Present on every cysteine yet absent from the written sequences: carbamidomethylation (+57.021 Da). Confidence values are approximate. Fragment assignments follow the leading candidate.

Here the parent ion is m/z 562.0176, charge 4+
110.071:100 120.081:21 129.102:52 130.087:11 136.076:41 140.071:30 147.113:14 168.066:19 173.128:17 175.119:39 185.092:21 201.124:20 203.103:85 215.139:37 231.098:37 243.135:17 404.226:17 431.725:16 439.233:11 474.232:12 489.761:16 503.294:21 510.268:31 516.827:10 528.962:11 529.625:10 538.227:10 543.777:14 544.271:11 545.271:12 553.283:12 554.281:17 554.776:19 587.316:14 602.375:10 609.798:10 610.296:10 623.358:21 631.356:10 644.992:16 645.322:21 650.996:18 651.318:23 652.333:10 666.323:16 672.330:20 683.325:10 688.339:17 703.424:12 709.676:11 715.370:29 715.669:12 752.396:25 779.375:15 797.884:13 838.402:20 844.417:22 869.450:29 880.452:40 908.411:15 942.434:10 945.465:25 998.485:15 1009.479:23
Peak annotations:
175.12 → y(1)
538.23 → y(4)
651.32 → y(5)
779.38 → y(6)
908.41 → y(7)
1009.48 → y(8)
672.33 → y(17)^3+
231.10 → b(2)
797.88 → b(14)^2+
474.23 → y(4)-CH4SO
587.32 → y(5)-CH4SO
844.42 → y(7)-CH4SO
945.47 → y(8)-CH4SO
609.80 → b(11)-H2O^2+
610.30 → b(11)-NH3^2+
203.10 → a(2)
110.07 → Imm-H
Peptide call: TEELNREVAGHTEQLQ[+0.9840]M[+15.9949]SR
Chance of being right: 80%
Other candidates: anything else [20%]
Observed mass: 2244.041 Da

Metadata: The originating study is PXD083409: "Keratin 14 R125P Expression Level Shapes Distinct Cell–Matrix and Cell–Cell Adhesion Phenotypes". The sample was prepared from Homo sapiens. Proteolysis was carried out with trypsin. Data acquired on Q Exactive HF.